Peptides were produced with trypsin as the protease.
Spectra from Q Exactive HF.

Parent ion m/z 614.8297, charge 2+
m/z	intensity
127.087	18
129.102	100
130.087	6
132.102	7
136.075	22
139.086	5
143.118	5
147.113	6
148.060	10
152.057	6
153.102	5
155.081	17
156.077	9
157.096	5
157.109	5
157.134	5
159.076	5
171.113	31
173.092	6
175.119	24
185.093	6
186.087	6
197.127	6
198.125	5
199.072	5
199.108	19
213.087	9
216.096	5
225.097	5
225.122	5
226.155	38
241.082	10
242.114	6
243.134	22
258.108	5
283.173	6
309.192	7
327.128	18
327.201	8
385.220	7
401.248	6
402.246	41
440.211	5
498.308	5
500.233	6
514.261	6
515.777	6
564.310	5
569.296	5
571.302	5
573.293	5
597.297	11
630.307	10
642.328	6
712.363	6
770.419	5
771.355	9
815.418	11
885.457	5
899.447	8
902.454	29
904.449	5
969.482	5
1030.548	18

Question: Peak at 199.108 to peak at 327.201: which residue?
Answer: The residue matching the gap of 128.093 is lysine (K), residue mass 128.095.

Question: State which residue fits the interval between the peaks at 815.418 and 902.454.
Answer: The difference is 87.036, which corresponds to serine (S), residue mass 87.032.

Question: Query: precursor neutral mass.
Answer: Result 1227.645 Da; calc: (m/z − 1.00728) × 2.

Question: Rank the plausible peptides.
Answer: TPKSGKGPSQEL
Assignment confidence: near certain

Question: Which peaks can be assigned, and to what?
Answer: 132.102 y1 | 573.293 y5 | 630.307 y6 | 815.418 y8 | 902.454 y9 | 1030.548 y10 | 515.777 y10^2 | 564.310 y11^2 | 199.108 b2 | 327.201 b3 | 243.134 y2-H2O | 309.192 b3-H2O | 171.113 a2 | 242.114 internal GPS | 283.173 internal KGP | 401.248 internal KSGK

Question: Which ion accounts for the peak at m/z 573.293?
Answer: Ion y5 is the peak at m/z 573.293: the last 5 residues (PSQEL), charge 1+.

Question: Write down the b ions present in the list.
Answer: b2 and b3.

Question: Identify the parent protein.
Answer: Histone H2A (hta1, Q4WWC6, Aspergillus fumigatus), residues 122 to 133.

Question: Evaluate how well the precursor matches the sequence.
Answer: theoretical_mz=614.8302; error=-0.9 ppm.